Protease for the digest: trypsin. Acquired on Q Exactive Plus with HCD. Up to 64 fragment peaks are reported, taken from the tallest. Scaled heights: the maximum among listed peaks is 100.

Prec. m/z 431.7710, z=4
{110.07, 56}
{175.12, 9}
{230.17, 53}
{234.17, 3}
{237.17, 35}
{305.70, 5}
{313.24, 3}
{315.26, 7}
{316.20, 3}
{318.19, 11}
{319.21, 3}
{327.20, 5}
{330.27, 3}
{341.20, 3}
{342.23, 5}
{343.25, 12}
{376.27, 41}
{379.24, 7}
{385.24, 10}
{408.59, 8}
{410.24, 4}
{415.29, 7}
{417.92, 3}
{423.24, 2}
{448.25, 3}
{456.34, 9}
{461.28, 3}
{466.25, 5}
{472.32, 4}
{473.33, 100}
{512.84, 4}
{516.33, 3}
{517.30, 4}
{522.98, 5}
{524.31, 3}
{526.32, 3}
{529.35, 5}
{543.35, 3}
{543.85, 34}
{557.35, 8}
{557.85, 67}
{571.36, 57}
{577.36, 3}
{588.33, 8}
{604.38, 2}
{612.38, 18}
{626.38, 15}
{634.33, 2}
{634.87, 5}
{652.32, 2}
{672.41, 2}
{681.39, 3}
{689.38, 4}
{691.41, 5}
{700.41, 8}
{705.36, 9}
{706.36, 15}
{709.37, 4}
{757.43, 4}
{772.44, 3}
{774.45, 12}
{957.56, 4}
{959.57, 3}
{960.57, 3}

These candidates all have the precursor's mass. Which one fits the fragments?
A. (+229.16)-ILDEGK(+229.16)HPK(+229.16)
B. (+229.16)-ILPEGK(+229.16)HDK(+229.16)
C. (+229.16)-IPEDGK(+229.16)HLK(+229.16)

(A)
Per candidate, the matched b and y ions number 19 for A, 6 for B and 4 for C.

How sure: firm, 99%
Labelled peaks: 110.07 H immonium | 230.17 tag ion | 237.17 y2++ | 305.70 y3++ | 315.26 a1 | 342.23 y5+++ | 343.25 b1 | 376.27 y1 | 385.24 y6+++ | 415.29 internal GK(+229.16) | 417.92 b7+++ | 456.34 b2 | 461.28 y8+++ | 473.33 y2 | 512.84 y5++ | 557.85 b6++ | 571.36 b3 | 577.36 y6++ | 626.38 b7++ | 634.87 y7++ | 672.41 a4 | 681.39 internal EGK(+229.16)H | 691.41 y8++ | 700.41 b4 | 757.43 b5